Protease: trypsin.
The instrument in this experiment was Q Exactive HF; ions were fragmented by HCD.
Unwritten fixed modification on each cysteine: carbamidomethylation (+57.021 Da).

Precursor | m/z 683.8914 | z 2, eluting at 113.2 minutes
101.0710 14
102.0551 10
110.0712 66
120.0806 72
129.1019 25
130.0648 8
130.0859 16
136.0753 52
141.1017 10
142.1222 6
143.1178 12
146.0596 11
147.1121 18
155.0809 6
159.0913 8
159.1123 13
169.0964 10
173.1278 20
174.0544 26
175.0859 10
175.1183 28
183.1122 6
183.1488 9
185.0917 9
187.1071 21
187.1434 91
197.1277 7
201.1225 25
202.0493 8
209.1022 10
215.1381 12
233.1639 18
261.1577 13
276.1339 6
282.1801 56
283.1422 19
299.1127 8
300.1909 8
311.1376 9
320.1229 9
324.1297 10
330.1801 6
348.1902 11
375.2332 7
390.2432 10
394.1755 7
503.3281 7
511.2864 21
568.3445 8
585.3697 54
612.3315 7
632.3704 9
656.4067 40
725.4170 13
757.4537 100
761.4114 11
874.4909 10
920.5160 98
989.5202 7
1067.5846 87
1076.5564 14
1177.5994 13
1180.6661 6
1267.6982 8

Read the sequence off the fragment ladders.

Since the precursor at m/z 683.8914 has charge 2+, its neutral mass is 1365.768 Da.

Beginning at water plus a proton (19.018), read the y ions from the C-terminus:
y1 175.1183: +156.1005 = R
y? 585.3697: +410.2514 = an unread stretch
y? 656.4067: +71.0370 = A
y? 757.4537: +101.0470 = T
y? 920.5160: +163.0623 = Y
y? 1067.5846: +147.0686 = F
y? 1180.6661: +113.0815 = L/I
y? 1267.6982: +87.0321 = S
From: last y ion; to: whole peptide (MH+); difference: 99.08 = V

The b series goes from the N-terminus, and its starting value is a proton (1.007):
b2 187.1071: +186.0998 = a gap that may be S + V (this step gives no order)
b3 300.1909: +113.0838 = L/I

So far the sequence reads VSLFYTA<410.2514>R, with masses in place of the unread parts. Any L could be I.

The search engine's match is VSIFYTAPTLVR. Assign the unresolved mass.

- PTLV: calculated 410.253, observed 410.2514
Total: 1365.766 Da calculated, 1365.768 Da from the precursor.

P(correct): 0.99
Annotated peaks: 120.0806 (immonium F), 136.0753 (immonium Y), 159.1123 (a2), 169.0964 (b2-H2O), 173.1278 (internal SI-CO), 175.1183 (y1), 183.1122 (internal SI-H2O), 187.1071 (b2), 187.1434 (internal TL-CO), 197.1277 (internal TL-H2O), 201.1225 (internal SI), 215.1381 (internal TL), 233.1639 (internal IF-CO), 261.1577 (internal IF), 282.1801 (b3-H2O), 283.1422 (internal FY-CO), 300.1909 (b3), 311.1376 (internal FY), 330.1801 (internal SIF-H2O), 348.1902 (internal SIF), 568.3445 (y5-NH3), 585.3697 (y5), 656.4067 (y6), 757.4537 (y7), 920.5160 (y8), 1067.5846 (y9), 1180.6661 (y10), 1267.6982 (y11)